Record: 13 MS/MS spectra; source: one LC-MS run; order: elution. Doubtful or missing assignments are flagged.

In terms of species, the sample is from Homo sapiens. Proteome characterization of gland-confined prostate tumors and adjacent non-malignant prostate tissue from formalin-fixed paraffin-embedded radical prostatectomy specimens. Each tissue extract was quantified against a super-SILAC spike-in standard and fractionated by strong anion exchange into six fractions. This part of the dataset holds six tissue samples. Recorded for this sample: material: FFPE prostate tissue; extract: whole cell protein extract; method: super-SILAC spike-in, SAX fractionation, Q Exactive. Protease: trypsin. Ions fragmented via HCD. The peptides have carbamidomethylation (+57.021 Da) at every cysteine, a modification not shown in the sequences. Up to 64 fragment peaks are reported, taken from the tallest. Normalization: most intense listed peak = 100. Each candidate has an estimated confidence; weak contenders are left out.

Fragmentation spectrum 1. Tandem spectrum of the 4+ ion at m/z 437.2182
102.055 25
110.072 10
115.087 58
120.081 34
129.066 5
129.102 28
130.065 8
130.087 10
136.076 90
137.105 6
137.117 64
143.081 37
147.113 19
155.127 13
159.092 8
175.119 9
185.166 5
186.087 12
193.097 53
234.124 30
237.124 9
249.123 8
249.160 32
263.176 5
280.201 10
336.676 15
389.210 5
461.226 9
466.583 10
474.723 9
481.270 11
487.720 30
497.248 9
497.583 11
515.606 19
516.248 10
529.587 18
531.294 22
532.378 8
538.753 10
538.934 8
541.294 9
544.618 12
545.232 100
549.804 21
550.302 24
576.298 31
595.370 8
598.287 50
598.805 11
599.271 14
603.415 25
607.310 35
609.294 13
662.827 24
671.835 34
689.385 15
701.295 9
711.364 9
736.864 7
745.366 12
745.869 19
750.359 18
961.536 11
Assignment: AANFEN[Deamidated]HSGKLGATAEK, very strong
Mods: deamidation on N6
Formula: C74H116N22O27
Calculated mass: 1744.8380 Da
Share of listed intensity explained: 39%
From protein: Vinculin (VCL, P18206)
Protein positions: 630-646
Assigned peaks: y1 +K 147.113, y6 576.298, y7 +L 689.385, y10 +SGK 961.536, y10++ 481.270, y11++ +H 549.804, y12++ +N[Deamidated] 607.310, y13++ +E 671.835, y14++ +F 745.366, y14+++ 497.248, b2 +AA 143.081, y1-H2O 129.102, y1-NH3 130.087, y11-NH3++ 541.294, y12-NH3++ 598.805, y13-H2O++ 662.827, y14-NH3++ 736.864, a2 115.087, immonium E 102.055, immonium H 110.072, immonium F 120.081, y14+++ iso1 497.583, y11++ iso1 550.302, y14++ iso1 745.869

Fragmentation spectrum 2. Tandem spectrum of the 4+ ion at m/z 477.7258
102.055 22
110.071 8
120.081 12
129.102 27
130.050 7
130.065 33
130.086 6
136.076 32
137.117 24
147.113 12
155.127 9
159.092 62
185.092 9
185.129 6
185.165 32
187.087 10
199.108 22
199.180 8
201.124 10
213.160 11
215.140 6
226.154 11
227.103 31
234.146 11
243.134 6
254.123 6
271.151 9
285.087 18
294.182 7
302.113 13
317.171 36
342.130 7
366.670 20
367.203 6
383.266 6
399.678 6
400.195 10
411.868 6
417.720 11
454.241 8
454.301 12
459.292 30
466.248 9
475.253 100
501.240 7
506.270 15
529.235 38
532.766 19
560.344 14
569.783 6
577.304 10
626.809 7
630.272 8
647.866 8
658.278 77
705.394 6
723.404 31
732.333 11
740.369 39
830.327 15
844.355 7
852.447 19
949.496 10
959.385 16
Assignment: NREEEWDPEYTPKSK, very strong
Mods: none
Formula: C83H122N22O30
Calculated mass: 1906.8697 Da
Share of listed intensity explained: 64%
From protein: Thyroid hormone receptor-associated protein 3 (THRAP3, Q9Y2W1)
Protein positions: 864-878
Assigned peaks: y1 +K 147.113, y2 +S 234.146, y4 +PK 459.292, y5 +T 560.344, y6 +Y 723.404, y7 +E 852.447, y8 +P 949.496, y8++ 475.253, y8+++ 317.171, y9++ +D 532.766, b2 +NR 271.151, b3 +E 400.195, b4 +E 529.235, b5 +E 658.278, b6 +W 844.355, b7 +D 959.385, y1-H2O 129.102, y1-NH3 130.086, y6-H2O 705.394, y7-H2O++ 417.720, y8-H2O++ 466.248, b2-NH3 254.123, a4 501.240, internal TP 199.108, internal PK 226.154, internal PE 227.103, internal WD 302.113, internal DPE 342.130, immonium E 102.055, immonium Y 136.076, immonium W 159.092

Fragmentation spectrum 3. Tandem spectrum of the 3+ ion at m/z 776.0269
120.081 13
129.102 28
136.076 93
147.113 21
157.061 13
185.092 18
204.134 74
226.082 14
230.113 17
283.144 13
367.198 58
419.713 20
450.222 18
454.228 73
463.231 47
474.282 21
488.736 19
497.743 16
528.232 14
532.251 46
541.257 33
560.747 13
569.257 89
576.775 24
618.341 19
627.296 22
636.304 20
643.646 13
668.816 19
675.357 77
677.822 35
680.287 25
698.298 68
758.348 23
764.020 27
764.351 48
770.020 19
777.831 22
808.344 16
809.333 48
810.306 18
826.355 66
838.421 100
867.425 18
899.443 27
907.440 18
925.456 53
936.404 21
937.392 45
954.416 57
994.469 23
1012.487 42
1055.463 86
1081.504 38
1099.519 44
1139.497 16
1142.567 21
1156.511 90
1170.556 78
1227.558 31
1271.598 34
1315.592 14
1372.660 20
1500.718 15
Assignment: RGFLGSGYSSSATTQQEN[Deamidated]SYGK, very strong
Mods: deamidation on N18
Formula: C98H148N28O38
Calculated mass: 2325.0509 Da
Share of listed intensity explained: 83%
From protein: Synemin (SYNM, O15061)
Protein positions: 396-417
Assigned peaks: y1 +K 147.113, y2 +G 204.134, y3 +Y 367.198, y4 +S 454.228, y5 +N[Deamidated] 569.257, y6 +E 698.298, y7 +Q 826.355, y8 +Q 954.416, y9 +T 1055.463, y9++ 528.232, y10 +T 1156.511, y11 +A 1227.558, b4 474.282, b6 +GS 618.341, b7 +G 675.357, b8 +Y 838.421, b8++ 419.713, b9 +S 925.456, b9++ 463.231, b10 +S 1012.487, b11 +S 1099.519, b12 +A 1170.556, b13 +T 1271.598, b13++ 636.304, b14 +T 1372.660, b15 +Q 1500.718, y1-H2O 129.102, y6-H2O 680.287, y7-H2O 808.344, y7-NH3 809.333, y8-H2O 936.404, y8-NH3 937.392, y10-NH3 1139.497, b9-H2O 907.440, b10-H2O 994.469, b10-H2O++ 497.743, b11-H2O 1081.504, b11-H2O++ 541.257, b12-H2O++ 576.775, b13-H2O++ 627.296, b14-H2O++ 677.822, a12 1142.567, prec-H2O+++ 770.020, internal TQ 230.113, immonium F 120.081, immonium Y 136.076

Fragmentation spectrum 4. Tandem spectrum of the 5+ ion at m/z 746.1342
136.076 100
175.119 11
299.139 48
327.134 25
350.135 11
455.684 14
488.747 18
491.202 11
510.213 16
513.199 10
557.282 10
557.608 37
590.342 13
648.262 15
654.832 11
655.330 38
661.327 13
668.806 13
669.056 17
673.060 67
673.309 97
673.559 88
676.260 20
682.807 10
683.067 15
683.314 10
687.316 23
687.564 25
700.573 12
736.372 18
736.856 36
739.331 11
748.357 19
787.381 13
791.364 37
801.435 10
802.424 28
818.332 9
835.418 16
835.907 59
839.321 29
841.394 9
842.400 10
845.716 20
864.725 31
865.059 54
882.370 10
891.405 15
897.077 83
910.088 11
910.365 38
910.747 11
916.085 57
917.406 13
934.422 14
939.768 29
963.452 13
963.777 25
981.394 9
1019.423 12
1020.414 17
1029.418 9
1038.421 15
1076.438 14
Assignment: YYEGYYAAGPGYGGRNDSDPTYGQQGHPN[Deamidated]TWKR, moderate / YYEGYYAAGPGYGGRNDSDPTYGQQ[Deamidated]GHPNTWKR, very weak / YYEGYYAAGPGYGGRNDSDPTYGQ[Deamidated]QGHPNTWKR, very weak
Same sequence; the site is what is uncertain.
From protein: Lipoma-preferred partner (LPP, Q93052)
Protein positions: 296-328
Assigned peaks (top candidate): y1 +R 175.119, y4 +TWK 590.342, y6 +PN[Deamidated] 802.424, y11++ 655.330, y12++ +Y 736.856, y13++ +T 787.381, y14++ +P 835.907, y14+++ 557.608, y21+++ 791.364, y22+++ +Y 845.716, y23+++ +G 864.725, y24+++ +P 897.077, y25+++ +G 916.085, y26+++ +A 939.768, y27+++ +A 963.452, b2 +YY 327.134, b4 +EG 513.199, b5 +Y 676.260, b6 +Y 839.321, b7 +A 910.365, b8 +A 981.394, b9 +G 1038.421, b9-H2O 1020.414, a2 299.139, a7 882.370, internal YEG 350.135, immonium Y 136.076, y23+++ iso1 865.059

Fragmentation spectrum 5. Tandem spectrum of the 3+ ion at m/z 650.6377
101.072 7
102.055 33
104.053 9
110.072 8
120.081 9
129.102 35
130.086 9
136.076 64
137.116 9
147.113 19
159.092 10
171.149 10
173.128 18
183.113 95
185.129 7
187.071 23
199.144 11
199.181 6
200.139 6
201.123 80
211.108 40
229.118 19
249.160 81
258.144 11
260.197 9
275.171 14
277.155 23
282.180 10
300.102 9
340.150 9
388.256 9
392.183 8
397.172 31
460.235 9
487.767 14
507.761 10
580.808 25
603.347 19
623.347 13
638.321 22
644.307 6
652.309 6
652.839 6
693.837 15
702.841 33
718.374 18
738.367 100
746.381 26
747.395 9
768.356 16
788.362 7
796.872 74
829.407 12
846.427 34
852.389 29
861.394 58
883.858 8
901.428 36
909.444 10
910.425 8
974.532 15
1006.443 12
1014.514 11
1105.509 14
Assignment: Q[Deamidated]VEGMEDWKQDSQLQK, very strong
Mods: deamidation on Q1
Formula: C82H128N22O31S
Calculated mass: 1948.8837 Da
Share of listed intensity explained: 53%
From protein: Zinc-alpha-2-glycoprotein (AZGP1, P25311)
Protein positions: 76-91
Assigned peaks: y1 +K 147.113, y2 +Q 275.171, y3 +L 388.256, y5 +SQ 603.347, y6 +D 718.374, y7 +Q 846.427, y8 +K 974.532, y8++ 487.767, y9++ +W 580.808, y10++ +D 638.321, y11++ +E 702.841, y12++ +M 768.356, y13++ +G 796.872, y14++ +E 861.394, b2 +Q[Deamidated]V 229.118, y1-H2O 129.102, y1-NH3 130.086, y2-NH3 258.144, y7-NH3 829.407, y11-H2O++ 693.837, y13-NH3++ 788.362, y14-H2O++ 852.389, b2-H2O 211.108, b3-H2O 340.150, b4-H2O 397.172, a1 102.055, a2 201.123, internal EG 187.071, immonium Q 101.072, immonium M 104.053, immonium W 159.092

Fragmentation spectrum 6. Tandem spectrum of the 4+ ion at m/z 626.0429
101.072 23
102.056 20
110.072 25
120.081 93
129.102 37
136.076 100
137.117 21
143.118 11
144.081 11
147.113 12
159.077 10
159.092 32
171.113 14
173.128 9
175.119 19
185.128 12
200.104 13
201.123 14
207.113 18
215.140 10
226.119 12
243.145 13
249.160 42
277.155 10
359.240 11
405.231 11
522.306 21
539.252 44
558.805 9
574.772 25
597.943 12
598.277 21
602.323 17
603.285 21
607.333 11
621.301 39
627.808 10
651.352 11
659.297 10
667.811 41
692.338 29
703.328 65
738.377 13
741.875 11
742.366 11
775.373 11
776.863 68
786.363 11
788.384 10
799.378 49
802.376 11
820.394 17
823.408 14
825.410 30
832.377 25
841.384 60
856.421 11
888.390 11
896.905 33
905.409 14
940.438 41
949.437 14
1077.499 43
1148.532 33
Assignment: NKSFGSAQEFAWAHDSSEYAIR, very strong
Mods: none
Formula: C111H157N31O36
Calculated mass: 2500.1408 Da
Share of listed intensity explained: 71%
From protein: Coatomer subunit beta' (COPB2, P35606)
Protein positions: 385-406
Assigned peaks: y1 +R 175.119, y3 +AI 359.240, y4 +Y 522.306, y5 +E 651.352, y6 +S 738.377, y7 +S 825.410, y8 +D 940.438, y9 +H 1077.499, y9++ 539.252, y10 +A 1148.532, y10++ 574.772, y11++ +W 667.811, y12++ +A 703.328, y13++ +F 776.863, y14++ +E 841.384, y15++ +Q 905.409, b2 +NK 243.145, b6 621.301, b7 +A 692.338, b8 +Q 820.394, b9 +E 949.437, y11-NH3++ 659.297, y14-H2O++ 832.377, y15-NH3++ 896.905, b2-NH3 226.119, b6-H2O 603.285, b8-H2O 802.376, internal SA 159.077, internal AI 185.128, internal AQ 200.104, immonium Q 101.072, immonium E 102.056, immonium H 110.072, immonium F 120.081, immonium Y 136.076, immonium W 159.092

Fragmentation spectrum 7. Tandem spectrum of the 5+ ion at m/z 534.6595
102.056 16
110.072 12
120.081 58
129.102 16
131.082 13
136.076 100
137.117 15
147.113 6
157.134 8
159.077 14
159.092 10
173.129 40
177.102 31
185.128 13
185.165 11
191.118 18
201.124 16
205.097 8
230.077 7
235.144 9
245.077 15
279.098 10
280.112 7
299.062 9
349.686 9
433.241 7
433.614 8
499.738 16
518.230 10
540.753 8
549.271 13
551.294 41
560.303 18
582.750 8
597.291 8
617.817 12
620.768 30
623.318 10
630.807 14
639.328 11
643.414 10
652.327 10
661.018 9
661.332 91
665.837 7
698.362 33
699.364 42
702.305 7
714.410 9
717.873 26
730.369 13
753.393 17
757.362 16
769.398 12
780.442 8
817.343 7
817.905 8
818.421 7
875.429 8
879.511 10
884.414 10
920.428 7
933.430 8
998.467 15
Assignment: AFTHTAQYDEAISDYFRKQYSK, strong
Mods: none
Formula: C121H173N31O38
Calculated mass: 2668.2558 Da
Share of listed intensity explained: 56%
From protein: Bifunctional purine biosynthesis protein ATIC (ATIC, P31939)
Protein positions: 178-199
Assigned peaks: y1 +K 147.113, y8++ 560.303, y9++ +D 617.817, y10++ +S 661.332, y11++ +I 717.873, y12++ +A 753.393, y13++ +E 817.905, y14++ +D 875.429, b7 757.362, b8 +Y 920.428, b9++ +D 518.230, b10++ +E 582.750, y1-H2O 129.102, y8-H2O++ 551.294, y10-H2O++ 652.327, a2 191.118, internal AI-CO 157.134, internal IS-CO 173.129, internal AI 185.128, internal IS 201.124, internal DE 245.077, internal YD 279.098, immonium E 102.056, immonium H 110.072, immonium F 120.081, immonium Y 136.076

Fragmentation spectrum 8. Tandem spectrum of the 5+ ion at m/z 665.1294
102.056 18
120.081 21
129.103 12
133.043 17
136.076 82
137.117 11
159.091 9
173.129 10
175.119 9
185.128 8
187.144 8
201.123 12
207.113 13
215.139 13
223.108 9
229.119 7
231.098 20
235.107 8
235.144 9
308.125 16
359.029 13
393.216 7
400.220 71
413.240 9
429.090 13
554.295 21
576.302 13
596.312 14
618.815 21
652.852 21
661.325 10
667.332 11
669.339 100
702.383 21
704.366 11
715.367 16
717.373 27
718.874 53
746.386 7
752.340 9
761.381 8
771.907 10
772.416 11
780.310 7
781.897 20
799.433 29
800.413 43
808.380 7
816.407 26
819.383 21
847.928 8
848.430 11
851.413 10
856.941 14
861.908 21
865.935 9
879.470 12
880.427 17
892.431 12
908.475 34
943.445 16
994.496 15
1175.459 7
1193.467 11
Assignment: GAIDAKVHSPSGALEECYVTEIDQDKYAVR, strong
Mods: only the fixed ones
Formula: C143H225N39O50S
Calculated mass: 3320.5983 Da
Share of listed intensity explained: 52%
From protein: Filamin-A (FLNA, P21333)
Protein positions: 2362-2391
Assigned peaks: y1 +R 175.119, y8 994.496, y9++ +I 554.295, y10++ +E 618.815, y11++ +T 669.339, y12++ +V 718.874, y13++ +Y 800.413, y14++ +C 880.427, b9 879.470, b13++ 596.312, b14++ +L 652.852, b15++ +E 717.373, b16++ +E 781.897, b17++ +C 861.908, b18++ +Y 943.445, internal VT-CO 173.129, internal AI 185.128, internal VT 201.123, internal YA-CO 207.113, internal ID 229.119, internal TE 231.098, internal YA 235.107, immonium E 102.056, immonium C(cam) 133.043, immonium Y 136.076

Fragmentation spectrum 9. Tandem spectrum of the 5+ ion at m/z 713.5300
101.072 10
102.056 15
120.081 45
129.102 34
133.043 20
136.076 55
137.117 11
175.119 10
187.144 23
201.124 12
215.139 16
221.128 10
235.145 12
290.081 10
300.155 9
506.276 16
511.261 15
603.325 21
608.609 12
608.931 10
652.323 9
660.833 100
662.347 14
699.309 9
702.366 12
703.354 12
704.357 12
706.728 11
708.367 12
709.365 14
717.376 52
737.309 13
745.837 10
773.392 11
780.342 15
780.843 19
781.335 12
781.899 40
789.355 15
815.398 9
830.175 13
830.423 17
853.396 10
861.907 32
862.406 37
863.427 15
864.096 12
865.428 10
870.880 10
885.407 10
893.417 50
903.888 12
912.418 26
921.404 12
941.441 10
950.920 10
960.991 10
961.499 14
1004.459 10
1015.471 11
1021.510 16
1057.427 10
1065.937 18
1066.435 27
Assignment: QEM[Oxidation]MEYRHQIQSYTCEIDALKGTNDSLMR, weak / QEMM[Oxidation]EYRHQIQSYTCEIDALKGTNDSLMR, weak
Same sequence; the site is what is uncertain.
From protein: Desmin (DES, P17661)
Protein positions: 319-347
Assigned peaks (top candidate): y1 +R 175.119, y4 +SLM 506.276, y8 893.417, y9 +K 1021.510, y9++ 511.261, y11++ +AL 603.325, y12++ +D 660.833, y13++ +I 717.376, y14++ +E 781.899, y15++ +C 861.907, b11++ 745.837, b12++ +S 789.355, b13++ +Y 870.880, b14++ +T 921.404, b16++ +CE 1065.937, y12-NH3++ 652.323, y13-H2O++ 708.367, y14-NH3++ 773.392, y15-NH3++ 853.396, b12-H2O++ 780.342, b16-NH3++ 1057.427, a1 101.072, internal SL 201.124, internal CE 290.081, internal IDA 300.155, immonium E 102.056, immonium C(cam) 133.043, immonium Y 136.076, b12-H2O++ iso1 780.843, y15++ iso1 862.406, b16++ iso1 1066.435

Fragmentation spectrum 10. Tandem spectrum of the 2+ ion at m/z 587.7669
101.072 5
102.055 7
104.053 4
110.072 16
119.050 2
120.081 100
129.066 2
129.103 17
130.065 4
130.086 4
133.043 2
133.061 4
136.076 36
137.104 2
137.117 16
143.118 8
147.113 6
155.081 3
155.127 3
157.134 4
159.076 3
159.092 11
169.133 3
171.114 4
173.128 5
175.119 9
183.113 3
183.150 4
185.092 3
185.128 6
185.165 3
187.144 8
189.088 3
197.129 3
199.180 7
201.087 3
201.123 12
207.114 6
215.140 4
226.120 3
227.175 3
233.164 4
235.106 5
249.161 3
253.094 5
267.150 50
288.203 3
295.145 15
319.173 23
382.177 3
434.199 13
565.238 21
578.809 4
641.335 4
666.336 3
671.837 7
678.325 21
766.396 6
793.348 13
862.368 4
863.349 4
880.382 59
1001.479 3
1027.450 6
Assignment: FFSN[Deamidated]LMDSGR, very strong
Mods: deamidation on N4
Formula: C51H75N13O17S
Calculated mass: 1173.5125 Da
Share of listed intensity explained: 56%
From protein: Phosphoglucomutase-like protein 5 (PGM5, Q15124)
Protein positions: 366-375
Assigned peaks: y1 +R 175.119, y3 +SG 319.173, y4 +D 434.199, y5 +M 565.238, y6 +L 678.325, y7 +N[Deamidated] 793.348, y8 +S 880.382, y9 +F 1027.450, b2 +FF 295.145, b3 +S 382.177, y8-H2O 862.368, y8-NH3 863.349, a2 267.150, internal FS-CO 207.114, internal FS 235.106, immonium M 104.053, immonium F 120.081

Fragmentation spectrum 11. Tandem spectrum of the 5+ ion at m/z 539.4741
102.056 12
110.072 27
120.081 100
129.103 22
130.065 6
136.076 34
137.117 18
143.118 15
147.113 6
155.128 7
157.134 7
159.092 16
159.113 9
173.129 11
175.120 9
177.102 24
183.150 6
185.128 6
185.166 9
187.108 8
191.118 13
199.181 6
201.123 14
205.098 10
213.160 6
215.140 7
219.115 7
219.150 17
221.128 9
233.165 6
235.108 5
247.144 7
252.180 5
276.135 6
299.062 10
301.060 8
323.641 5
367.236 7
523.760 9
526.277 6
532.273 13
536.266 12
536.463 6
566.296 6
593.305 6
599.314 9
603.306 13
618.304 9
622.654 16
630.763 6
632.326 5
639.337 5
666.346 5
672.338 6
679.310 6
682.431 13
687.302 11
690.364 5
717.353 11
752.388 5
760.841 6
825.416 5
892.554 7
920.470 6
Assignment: HKWNDFAEDSLRVIQHNALEDR, strong
Mods: none
Formula: C117H177N37O37
Calculated mass: 2692.3106 Da
Share of listed intensity explained: 31%
From protein: Dynamin-like GTPase OPA1, mitochondrial (OPA1, O60313)
Protein positions: 712-733
Assigned peaks: y1 +R 175.120, y4 +LED 532.273, y5 +A 603.306, y6 +N 717.353, y16+++ 622.654, b15++ 920.470, immonium E 102.056, immonium H 110.072, immonium F 120.081, immonium W 159.092

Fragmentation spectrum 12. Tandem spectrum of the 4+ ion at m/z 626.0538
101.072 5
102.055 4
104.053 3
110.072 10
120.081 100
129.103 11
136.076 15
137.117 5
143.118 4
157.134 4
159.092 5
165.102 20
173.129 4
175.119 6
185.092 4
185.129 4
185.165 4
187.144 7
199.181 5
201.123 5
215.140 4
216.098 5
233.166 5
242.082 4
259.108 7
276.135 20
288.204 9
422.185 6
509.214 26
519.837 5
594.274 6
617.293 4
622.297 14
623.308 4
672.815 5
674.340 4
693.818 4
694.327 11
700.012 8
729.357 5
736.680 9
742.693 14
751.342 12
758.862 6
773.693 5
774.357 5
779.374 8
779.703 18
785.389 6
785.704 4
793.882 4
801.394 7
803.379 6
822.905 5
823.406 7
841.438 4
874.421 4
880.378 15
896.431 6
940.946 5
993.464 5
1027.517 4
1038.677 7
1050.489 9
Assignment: FQETGFFKLTDHGLEEISSCR, very strong
Mods: only the fixed ones
Formula: C110H165N29O36S
Calculated mass: 2500.1693 Da
Share of listed intensity explained: 56%
From protein: STAM-binding protein (STAMBP, O95630)
Protein positions: 371-391
Assigned peaks: y1 +R 175.119, y3 +SC 422.185, y4 +S 509.214, y5 +I 622.297, y6 +E 751.342, y7 +E 880.378, y8 +L 993.464, y9 +G 1050.489, y10++ +H 594.274, y13++ +LTD 758.862, y14++ +K 822.905, y15++ +F 896.431, y19+++ 742.693, y20+++ +Q 785.389, b2 +FQ 276.135, b2-NH3 259.108, internal IS-CO 173.129, internal LT-CO 187.144, internal IS 201.123, internal LT 215.140, immonium Q 101.072, immonium E 102.055, immonium H 110.072, immonium F 120.081, y14++ iso1 823.406

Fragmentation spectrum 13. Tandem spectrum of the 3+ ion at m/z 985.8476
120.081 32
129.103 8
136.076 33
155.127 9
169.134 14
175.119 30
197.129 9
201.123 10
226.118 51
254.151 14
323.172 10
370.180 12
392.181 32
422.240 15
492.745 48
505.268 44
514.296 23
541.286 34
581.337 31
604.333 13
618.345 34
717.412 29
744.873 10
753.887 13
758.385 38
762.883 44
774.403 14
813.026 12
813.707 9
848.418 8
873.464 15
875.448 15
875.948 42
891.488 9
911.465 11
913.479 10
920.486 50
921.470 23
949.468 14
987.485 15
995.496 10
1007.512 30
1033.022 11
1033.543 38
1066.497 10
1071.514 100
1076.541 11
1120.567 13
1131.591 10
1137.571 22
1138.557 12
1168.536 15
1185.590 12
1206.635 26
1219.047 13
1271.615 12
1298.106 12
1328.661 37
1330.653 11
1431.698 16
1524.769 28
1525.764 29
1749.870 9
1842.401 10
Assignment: YLDLLVSSPAFPQPVGSLSPEPM[Oxidation]PLER, very strong
Mods: oxidation on M23
Formula: C135H211N31O41S
Calculated mass: 2954.5099 Da
Share of listed intensity explained: 65%
From protein: 2-(3-amino-3-carboxypropyl)histidine synthase subunit 2 (DPH2, Q9BQC3)
Protein positions: 172-198
Assigned peaks: y1 +R 175.119, y4 +PLE 514.296, y6 +PM[Oxidation] 758.385, y8++ +PE 492.745, y9 +S 1071.514, y11 +SL 1271.615, y12 +G 1328.661, y14 +PV 1524.769, y14++ 762.883, y16 +PQ 1749.870, y16++ 875.448, y19++ +PAF 1033.022, y20++ +S 1076.541, b3 +YLD 392.181, b4 +L 505.268, b5 +L 618.345, b6 +V 717.412, b8 +SS 891.488, b11 +PAF 1206.635, y8-CH4SO 920.486, y9-CH4SO 1007.512, y14-H2O++ 753.887, b8-H2O 873.464, internal PV-CO 169.134, internal PV 197.129, internal SL 201.123, internal PQ 226.118, internal PVG 254.151, internal PQP 323.172, internal PQPV 422.240, immonium F 120.081, immonium Y 136.076, y14 iso1 1525.764